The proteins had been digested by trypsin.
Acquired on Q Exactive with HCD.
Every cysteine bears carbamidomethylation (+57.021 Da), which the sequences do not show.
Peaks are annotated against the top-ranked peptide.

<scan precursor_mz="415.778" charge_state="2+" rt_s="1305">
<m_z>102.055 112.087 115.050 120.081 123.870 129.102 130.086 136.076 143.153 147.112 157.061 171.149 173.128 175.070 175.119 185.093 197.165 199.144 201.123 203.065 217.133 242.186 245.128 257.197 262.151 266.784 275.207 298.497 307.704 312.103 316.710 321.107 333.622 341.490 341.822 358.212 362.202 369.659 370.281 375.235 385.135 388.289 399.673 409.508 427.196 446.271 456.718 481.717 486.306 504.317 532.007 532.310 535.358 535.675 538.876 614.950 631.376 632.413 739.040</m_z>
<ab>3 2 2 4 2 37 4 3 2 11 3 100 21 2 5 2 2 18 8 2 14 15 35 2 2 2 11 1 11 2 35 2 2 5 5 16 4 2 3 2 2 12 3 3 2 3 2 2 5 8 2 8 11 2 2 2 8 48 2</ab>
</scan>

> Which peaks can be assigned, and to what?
{"y1": 147.11, "y2": 275.21, "y3": 388.29, "y4": 535.36, "y5": 632.41, "y5++": 316.71, "b2": 199.14, "y1-H2O": 129.10, "y1-NH3": 130.09, "y2-H2O": 257.20, "y3-H2O": 370.28, "a2": 171.15, "int PF-CO": 217.13, "int LK": 242.19, "int PF": 245.13, "int PFL": 358.21, "int PFLK": 486.31, "imm. F": 120.08}

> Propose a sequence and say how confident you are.
VVPFLKK (fairly confident, 95%)

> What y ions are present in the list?
y1, y2, y3, y4 and y5.

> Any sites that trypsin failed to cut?
It contains 1, located after K6.